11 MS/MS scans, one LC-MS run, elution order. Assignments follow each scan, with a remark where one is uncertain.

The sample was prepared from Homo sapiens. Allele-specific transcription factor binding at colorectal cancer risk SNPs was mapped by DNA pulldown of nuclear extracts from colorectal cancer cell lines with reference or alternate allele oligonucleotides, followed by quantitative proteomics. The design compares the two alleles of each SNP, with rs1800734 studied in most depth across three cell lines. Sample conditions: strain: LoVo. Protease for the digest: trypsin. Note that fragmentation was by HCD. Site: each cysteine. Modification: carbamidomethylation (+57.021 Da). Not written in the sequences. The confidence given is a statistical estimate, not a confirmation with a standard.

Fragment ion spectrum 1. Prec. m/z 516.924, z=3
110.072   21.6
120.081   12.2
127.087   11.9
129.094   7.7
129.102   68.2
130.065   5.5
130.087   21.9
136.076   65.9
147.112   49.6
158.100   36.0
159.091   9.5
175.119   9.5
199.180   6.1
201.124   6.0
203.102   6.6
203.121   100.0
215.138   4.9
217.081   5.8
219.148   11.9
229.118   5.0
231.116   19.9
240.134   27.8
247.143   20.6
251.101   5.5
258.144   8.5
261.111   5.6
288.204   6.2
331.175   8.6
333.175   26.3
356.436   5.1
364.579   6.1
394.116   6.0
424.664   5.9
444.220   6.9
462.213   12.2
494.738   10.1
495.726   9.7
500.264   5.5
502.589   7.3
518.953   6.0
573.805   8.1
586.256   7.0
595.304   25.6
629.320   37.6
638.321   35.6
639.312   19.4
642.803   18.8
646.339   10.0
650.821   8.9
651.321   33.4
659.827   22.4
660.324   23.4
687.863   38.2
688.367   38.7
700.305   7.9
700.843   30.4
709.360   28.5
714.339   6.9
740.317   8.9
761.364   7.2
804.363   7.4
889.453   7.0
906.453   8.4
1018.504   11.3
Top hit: [+43.0058]-MVEKEKDALEGEK
Est. probability: 0.85
Not ruled out: MVEK[+43.0058]EKDALEGEK - 0.10
The fragments leave the site open.
Observed mass: 1547.750 Da
Ion assignments, taking the likeliest candidate:
m/z 129.102: y1-H2O
m/z 130.087: y1-NH3
m/z 147.112: y1
m/z 258.144: y2-H2O
m/z 333.175: y3
m/z 462.213: y4
m/z 573.805: y10++
m/z 629.320: y6-NH3
m/z 638.321: y11++
m/z 646.339: y6
m/z 687.863: y12++
m/z 688.367: y12++ 13C
m/z 761.364: y7
m/z 889.453: y8
m/z 1018.504: y9

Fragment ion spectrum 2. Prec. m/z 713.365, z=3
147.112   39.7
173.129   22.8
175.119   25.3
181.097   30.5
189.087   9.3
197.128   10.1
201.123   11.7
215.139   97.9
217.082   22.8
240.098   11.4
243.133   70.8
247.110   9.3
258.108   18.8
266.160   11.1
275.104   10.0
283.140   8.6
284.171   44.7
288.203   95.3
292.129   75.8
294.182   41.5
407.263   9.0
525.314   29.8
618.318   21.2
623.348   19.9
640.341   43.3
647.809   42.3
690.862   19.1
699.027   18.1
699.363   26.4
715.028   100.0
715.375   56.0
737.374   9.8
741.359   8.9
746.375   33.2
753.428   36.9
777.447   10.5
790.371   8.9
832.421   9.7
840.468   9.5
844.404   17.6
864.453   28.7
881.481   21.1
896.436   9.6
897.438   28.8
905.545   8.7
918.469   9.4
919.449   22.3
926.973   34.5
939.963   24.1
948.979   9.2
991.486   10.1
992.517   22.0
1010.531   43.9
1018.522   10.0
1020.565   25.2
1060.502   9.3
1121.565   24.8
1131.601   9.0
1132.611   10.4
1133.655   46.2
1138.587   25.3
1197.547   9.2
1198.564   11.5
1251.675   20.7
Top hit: [+43.0058]-LESEKQELQEQLDLQHK
Est. probability: 0.99
Observed mass: 2137.073 Da
Ion assignments:
m/z 147.112: y1
m/z 266.160: y2-H2O
m/z 284.171: y2
m/z 525.314: y4
m/z 618.318: y15+++
m/z 640.341: y5
m/z 690.862: y11++
m/z 741.359: b12-NH3++
m/z 746.375: y12-NH3++
m/z 753.428: y6
m/z 864.453: y7-NH3
m/z 881.481: y7
m/z 918.469: y15-NH3++
m/z 919.449: b15-NH3++
m/z 926.973: y15++
m/z 991.486: y16++
m/z 992.517: y8-H2O
m/z 1010.531: y8
m/z 1121.565: y9-NH3
m/z 1138.587: y9
m/z 1251.675: y10

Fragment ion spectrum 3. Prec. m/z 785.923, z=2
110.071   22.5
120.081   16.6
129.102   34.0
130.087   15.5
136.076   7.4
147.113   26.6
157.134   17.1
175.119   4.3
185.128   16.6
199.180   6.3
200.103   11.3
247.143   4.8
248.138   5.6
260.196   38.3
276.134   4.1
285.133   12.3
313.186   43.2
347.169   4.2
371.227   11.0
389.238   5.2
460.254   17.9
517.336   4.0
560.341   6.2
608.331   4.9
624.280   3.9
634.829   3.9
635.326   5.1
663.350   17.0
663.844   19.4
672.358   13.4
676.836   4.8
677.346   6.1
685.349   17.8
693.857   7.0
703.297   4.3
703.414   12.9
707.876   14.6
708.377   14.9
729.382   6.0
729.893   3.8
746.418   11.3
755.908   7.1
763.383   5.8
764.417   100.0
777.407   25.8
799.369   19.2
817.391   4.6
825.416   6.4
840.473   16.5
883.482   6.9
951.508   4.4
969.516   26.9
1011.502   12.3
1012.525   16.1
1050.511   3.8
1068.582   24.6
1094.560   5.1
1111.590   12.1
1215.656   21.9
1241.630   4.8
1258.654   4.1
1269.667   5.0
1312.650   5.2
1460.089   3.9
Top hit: LAQFVEHWK[+43.0058]ELK
Est. probability: 0.70
Not ruled out: [+43.0058]-LAQFVEHWKELK - 0.30
The fragments leave the site open.
Observed mass: 1569.831 Da
Ion assignments, taking the likeliest candidate:
m/z 110.071: Imm-H
m/z 120.081: Imm-F
m/z 129.102: y1-H2O
m/z 130.087: y1-NH3
m/z 147.113: y1
m/z 157.134: a2
m/z 185.128: b2
m/z 200.103: internal-AQ
m/z 247.143: internal-FV
m/z 248.138: internal-QF-CO
m/z 260.196: y2
m/z 276.134: internal-QF
m/z 313.186: b3
m/z 347.169: internal-AQF
m/z 371.227: y3-H2O
m/z 389.238: y3
m/z 460.254: b4
m/z 560.341: y4
m/z 685.349: y10-NH3++
m/z 693.857: y10++
m/z 729.382: y11++
m/z 746.418: y5
m/z 777.407: precursor-NH3++
m/z 825.416: b7
m/z 883.482: y6
m/z 1011.502: b8
m/z 1012.525: y7
m/z 1094.560: y8-NH3
m/z 1111.590: y8
m/z 1241.630: y9-NH3
m/z 1258.654: y9

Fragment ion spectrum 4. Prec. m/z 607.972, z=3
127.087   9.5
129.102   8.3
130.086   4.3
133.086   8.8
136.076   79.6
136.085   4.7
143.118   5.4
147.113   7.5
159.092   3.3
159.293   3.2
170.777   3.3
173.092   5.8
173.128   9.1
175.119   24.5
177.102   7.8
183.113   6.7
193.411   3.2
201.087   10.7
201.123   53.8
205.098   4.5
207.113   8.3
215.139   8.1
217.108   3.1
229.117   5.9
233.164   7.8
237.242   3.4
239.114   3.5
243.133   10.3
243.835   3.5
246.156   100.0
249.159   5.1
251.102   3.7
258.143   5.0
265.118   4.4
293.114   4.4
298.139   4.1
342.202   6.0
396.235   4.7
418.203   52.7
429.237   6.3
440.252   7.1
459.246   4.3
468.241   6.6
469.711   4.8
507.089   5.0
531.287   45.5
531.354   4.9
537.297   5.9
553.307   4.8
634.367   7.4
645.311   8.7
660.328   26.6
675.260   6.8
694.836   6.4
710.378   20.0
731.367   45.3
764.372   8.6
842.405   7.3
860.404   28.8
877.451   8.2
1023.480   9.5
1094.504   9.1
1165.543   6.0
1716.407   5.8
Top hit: [+43.0058]-EVSGIKAAYEAELGDAR
Est. probability: 0.60
Not ruled out: EVSGIK[+43.0058]AAYEAELGDAR - 0.35
The fragments leave the site open.
Observed mass: 1820.894 Da
Ion assignments, taking the likeliest candidate:
m/z 136.076: Imm-Y
m/z 173.092: internal-EA-CO
m/z 175.119: y1
m/z 201.087: internal-EA
m/z 215.139: internal-EL-CO
m/z 243.133: internal-EL
m/z 246.156: y2
m/z 258.143: internal-SGI
m/z 265.118: internal-YE-CO
m/z 293.114: internal-YE
m/z 418.203: y4
m/z 531.287: y5
m/z 660.328: y6
m/z 710.378: b7-H2O
m/z 731.367: y7
m/z 842.405: y8-H2O
m/z 860.404: y8
m/z 1023.480: y9
m/z 1094.504: y10
m/z 1165.543: y11

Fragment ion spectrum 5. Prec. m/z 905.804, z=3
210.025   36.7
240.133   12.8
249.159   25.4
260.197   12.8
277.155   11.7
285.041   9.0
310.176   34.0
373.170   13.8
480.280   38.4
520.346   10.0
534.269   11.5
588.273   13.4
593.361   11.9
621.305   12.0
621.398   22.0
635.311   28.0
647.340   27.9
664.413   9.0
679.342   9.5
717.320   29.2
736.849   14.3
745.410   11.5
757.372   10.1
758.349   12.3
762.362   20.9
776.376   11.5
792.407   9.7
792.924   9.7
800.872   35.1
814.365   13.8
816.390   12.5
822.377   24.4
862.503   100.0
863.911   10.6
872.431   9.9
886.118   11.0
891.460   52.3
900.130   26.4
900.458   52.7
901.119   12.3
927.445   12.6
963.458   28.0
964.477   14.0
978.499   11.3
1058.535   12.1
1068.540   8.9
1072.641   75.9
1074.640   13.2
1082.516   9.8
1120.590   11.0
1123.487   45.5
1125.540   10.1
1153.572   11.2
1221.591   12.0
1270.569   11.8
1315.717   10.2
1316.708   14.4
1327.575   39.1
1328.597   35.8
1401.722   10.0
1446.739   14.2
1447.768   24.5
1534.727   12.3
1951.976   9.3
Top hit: [+43.0058]-KEDLEFQAKHMDQPLPTAIGLYK
Est. probability: 0.65
Not ruled out: KEDLEFQAK[+43.0058]HMDQPLPTAIGLYK - 0.20
The fragments leave the site open.
Observed mass: 2714.390 Da
Ion assignments, taking the likeliest candidate:
m/z 310.176: y2
m/z 480.280: y4
m/z 593.361: y5
m/z 635.311: b10++
m/z 664.413: y6
m/z 758.349: b12++
m/z 792.407: y14++
m/z 822.377: b13++
m/z 862.503: y8
m/z 900.130: precursor-NH3+++
m/z 900.458: precursor-NH3+++ 13C
m/z 927.445: b15++
m/z 1072.641: y10
m/z 1315.717: y12

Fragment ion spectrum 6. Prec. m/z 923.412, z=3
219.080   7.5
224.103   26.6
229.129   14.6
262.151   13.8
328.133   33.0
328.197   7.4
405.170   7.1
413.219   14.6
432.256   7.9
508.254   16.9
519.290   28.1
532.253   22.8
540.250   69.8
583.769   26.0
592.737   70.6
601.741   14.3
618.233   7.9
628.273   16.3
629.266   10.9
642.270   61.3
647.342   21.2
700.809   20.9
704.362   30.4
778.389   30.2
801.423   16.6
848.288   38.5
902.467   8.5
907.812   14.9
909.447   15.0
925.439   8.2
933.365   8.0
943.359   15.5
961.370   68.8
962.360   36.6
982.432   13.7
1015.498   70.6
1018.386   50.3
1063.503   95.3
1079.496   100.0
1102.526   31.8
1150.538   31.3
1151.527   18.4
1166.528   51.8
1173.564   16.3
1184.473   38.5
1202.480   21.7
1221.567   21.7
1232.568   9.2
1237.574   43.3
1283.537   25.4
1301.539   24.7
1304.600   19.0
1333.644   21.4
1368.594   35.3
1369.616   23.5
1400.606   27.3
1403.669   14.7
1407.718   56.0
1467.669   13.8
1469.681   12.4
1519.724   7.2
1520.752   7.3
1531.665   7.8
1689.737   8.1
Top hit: SMDHFDDIGPSVVMASPGM[+15.9949]MQSGLSR
Est. probability: 0.90
Not ruled out: SMDHFDDIGPSVVMASPGMM[+15.9949]QSGLSR - 0.10
The fragments leave the site open.
Observed mass: 2767.214 Da
Ion assignments, taking the likeliest candidate:
m/z 219.080: b2
m/z 262.151: y2
m/z 432.256: y4
m/z 508.254: y10-CH4SO++
m/z 519.290: y5
m/z 540.250: y10++
m/z 583.769: y11++
m/z 592.737: b11-H2O++
m/z 601.741: b11++
m/z 618.233: b5
m/z 642.270: b12-H2O++
m/z 647.342: y6
m/z 700.809: b13++
m/z 778.389: y7
m/z 848.288: b7
m/z 925.439: y8
m/z 943.359: b8-H2O
m/z 961.370: b8
m/z 982.432: y9
m/z 1015.498: y10-CH4SO
m/z 1018.386: b9
m/z 1079.496: y10
m/z 1102.526: y11-CH4SO
m/z 1166.528: y11
m/z 1173.564: y12-CH4SO
m/z 1184.473: b11-H2O
m/z 1202.480: b11
m/z 1237.574: y12
m/z 1283.537: b12-H2O
m/z 1301.539: b12
m/z 1304.600: y13-CH4SO
m/z 1368.594: y13
m/z 1400.606: b13
m/z 1403.669: y14-CH4SO
m/z 1467.669: y14
m/z 1531.665: b14
m/z 1689.737: b16

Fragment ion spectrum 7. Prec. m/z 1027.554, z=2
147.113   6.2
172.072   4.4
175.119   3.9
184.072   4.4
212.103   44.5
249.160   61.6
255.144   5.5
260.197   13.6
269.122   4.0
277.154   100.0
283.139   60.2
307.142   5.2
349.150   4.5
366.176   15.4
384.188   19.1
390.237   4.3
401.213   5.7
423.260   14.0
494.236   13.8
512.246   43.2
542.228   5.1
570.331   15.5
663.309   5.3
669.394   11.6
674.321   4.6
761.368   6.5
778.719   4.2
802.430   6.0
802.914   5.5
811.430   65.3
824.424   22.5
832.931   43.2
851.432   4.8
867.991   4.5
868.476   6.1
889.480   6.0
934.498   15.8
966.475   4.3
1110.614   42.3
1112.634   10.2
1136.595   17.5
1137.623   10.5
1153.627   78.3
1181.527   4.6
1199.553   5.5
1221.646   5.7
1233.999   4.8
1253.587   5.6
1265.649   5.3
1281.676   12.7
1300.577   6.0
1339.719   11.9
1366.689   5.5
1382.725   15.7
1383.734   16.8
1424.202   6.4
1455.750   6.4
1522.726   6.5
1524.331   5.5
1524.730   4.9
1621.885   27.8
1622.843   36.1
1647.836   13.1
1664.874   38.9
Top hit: YLIPNATQPESK[+43.0058]VFYLK
Est. probability: 0.99
Observed mass: 2053.093 Da
Ion assignments:
m/z 147.113: y1
m/z 212.103: internal-PN
m/z 249.160: a2
m/z 260.197: y2
m/z 277.154: b2
m/z 283.139: internal-PNA
m/z 384.188: internal-PNAT
m/z 390.237: b3
m/z 423.260: y3
m/z 512.246: internal-PNATQ
m/z 570.331: y4
m/z 669.394: y5
m/z 824.424: y14-NH3++
m/z 832.931: y14++
m/z 889.480: y15++
m/z 1136.595: y9-NH3
m/z 1153.627: y9
m/z 1281.676: y10
m/z 1382.725: y11
m/z 1383.734: y11 13C
m/z 1647.836: y14-NH3
m/z 1664.874: y14

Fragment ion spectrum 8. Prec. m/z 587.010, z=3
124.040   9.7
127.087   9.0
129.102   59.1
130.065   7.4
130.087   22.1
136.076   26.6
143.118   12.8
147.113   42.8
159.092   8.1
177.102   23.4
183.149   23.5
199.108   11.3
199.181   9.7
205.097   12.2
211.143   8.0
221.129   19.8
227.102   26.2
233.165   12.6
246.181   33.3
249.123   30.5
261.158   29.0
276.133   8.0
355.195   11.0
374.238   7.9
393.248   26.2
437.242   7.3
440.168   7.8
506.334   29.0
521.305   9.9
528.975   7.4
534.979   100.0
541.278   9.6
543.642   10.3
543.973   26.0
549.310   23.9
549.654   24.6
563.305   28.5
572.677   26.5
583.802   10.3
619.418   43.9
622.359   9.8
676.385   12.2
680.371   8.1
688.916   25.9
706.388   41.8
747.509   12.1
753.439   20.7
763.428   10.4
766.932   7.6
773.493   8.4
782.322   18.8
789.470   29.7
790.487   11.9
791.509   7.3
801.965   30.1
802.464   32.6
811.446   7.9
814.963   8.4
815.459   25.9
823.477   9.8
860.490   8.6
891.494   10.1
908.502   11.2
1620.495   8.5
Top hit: [+43.0058]-LPEKWESVKLLFVK
Est. probability: 0.99
Observed mass: 1758.008 Da
Ion assignments:
m/z 129.102: a1
m/z 130.087: y1-NH3
m/z 147.113: y1
m/z 159.092: Imm-W
m/z 246.181: y2
m/z 355.195: a3
m/z 393.248: y3
m/z 506.334: y4
m/z 534.979: y13+++
m/z 541.278: internal-PEKW
m/z 619.418: y5
m/z 688.916: y11++
m/z 747.509: y6
m/z 753.439: y12++
m/z 801.965: y13++
m/z 802.464: y13++ 13C

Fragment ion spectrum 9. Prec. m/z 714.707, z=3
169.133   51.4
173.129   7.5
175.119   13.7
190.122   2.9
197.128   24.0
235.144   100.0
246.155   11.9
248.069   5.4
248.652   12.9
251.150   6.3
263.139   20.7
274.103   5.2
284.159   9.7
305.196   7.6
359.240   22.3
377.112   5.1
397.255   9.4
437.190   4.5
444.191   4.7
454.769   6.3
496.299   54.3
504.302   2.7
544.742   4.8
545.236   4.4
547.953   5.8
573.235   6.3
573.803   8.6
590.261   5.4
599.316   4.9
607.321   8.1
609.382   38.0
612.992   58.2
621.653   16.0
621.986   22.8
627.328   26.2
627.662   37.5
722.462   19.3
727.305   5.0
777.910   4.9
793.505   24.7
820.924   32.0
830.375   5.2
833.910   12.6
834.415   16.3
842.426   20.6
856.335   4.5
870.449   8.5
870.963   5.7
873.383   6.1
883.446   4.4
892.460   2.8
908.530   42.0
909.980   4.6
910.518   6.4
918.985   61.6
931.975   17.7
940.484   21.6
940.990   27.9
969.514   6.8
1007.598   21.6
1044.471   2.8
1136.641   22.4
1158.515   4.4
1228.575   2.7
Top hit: [+43.0058]-YVPVSCEKEVDALLHLAR
Est. probability: 0.99
Observed mass: 2141.099 Da
Ion assignments:
m/z 169.133: internal-VP-CO
m/z 175.119: y1
m/z 197.128: internal-VP
m/z 246.155: y2
m/z 248.069: internal-SC
m/z 248.652: y4++
m/z 251.150: internal-LH
m/z 284.159: internal-PVS
m/z 305.196: y5++
m/z 359.240: y3
m/z 377.112: internal-SCE
m/z 397.255: y7++
m/z 444.191: internal-PVSC
m/z 454.769: y8++
m/z 496.299: y4
m/z 504.302: y9++
m/z 573.235: internal-PVSCE
m/z 609.382: y5
m/z 612.992: y16+++
m/z 722.462: y6
m/z 793.505: y7
m/z 820.924: y14++
m/z 908.530: y8
m/z 909.980: y16-H2O++
m/z 918.985: y16++
m/z 1007.598: y9
m/z 1136.641: y10

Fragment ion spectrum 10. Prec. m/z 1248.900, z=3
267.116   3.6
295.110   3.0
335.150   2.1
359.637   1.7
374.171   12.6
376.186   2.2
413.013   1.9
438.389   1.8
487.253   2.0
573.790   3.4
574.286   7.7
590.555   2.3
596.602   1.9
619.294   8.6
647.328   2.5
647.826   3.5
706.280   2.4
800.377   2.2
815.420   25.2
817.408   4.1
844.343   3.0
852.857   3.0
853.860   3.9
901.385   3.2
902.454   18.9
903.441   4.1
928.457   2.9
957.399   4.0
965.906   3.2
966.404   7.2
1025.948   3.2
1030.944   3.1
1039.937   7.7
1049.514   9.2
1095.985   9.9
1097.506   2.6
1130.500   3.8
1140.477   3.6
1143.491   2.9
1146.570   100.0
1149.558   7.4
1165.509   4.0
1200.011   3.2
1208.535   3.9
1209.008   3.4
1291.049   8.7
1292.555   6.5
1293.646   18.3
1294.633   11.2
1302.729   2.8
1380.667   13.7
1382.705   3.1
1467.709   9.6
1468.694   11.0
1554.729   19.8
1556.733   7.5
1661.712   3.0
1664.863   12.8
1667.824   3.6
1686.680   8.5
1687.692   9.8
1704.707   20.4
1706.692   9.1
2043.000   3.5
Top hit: MYFNASGPHHTDTSGTPEFLSSSFPFSPVGNLCR
Est. probability: 0.90
Observed mass: 3743.678 Da
Ion assignments:
m/z 267.116: a2
m/z 295.110: b2
m/z 335.150: y2
m/z 374.171: internal-PEF
m/z 487.253: internal-PEFL
m/z 573.790: y10++
m/z 574.286: internal-PEFLS
m/z 619.294: y5
m/z 647.328: y11++
m/z 647.826: y11++ 13C
m/z 815.420: y7
m/z 844.343: b16-NH3++
m/z 852.857: b16++
m/z 901.385: b17++
m/z 902.454: y8
m/z 957.399: b18-NH3++
m/z 965.906: b18++
m/z 966.404: b18++ 13C
m/z 1049.514: y9
m/z 1095.985: b20++
m/z 1130.500: b21-H2O++
m/z 1146.570: y10
m/z 1291.049: b24-H2O++
m/z 1293.646: y11
m/z 1380.667: y12
m/z 1467.709: y13
m/z 1554.729: y14
m/z 1667.824: y15
m/z 1686.680: b16-H2O
m/z 1687.692: b16-NH3
m/z 1704.707: b16

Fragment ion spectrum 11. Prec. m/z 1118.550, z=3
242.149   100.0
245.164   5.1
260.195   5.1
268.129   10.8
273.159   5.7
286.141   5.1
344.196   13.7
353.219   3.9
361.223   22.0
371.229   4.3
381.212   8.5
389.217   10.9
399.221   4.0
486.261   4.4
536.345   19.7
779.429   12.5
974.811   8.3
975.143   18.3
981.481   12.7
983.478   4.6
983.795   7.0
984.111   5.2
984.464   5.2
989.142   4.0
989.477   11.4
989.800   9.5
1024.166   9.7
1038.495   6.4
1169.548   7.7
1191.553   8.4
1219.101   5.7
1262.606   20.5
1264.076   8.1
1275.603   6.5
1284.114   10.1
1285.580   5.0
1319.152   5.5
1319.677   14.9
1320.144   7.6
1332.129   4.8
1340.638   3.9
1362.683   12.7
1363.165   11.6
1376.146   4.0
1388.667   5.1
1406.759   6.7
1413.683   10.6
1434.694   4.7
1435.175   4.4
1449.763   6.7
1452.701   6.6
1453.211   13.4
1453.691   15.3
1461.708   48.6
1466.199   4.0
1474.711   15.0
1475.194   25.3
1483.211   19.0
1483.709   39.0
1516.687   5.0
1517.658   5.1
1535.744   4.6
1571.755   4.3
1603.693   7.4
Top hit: [+43.0058]-GIAFPTSISVNNCVCHFSPLKSDQDYILK
Est. probability: 0.90
Observed mass: 3352.628 Da
Ion assignments:
m/z 260.195: y2
m/z 268.129: internal-PTS-H2O
m/z 286.141: internal-PTS
m/z 381.212: y6-H2O++
m/z 536.345: y4
m/z 779.429: y6
m/z 981.481: y8
m/z 1169.548: y19++
m/z 1219.101: y20++
m/z 1262.606: y21++
m/z 1319.152: y22++
m/z 1362.683: y23++
m/z 1406.759: y12
m/z 1452.701: y25-H2O++
m/z 1453.211: y25-NH3++
m/z 1461.708: y25++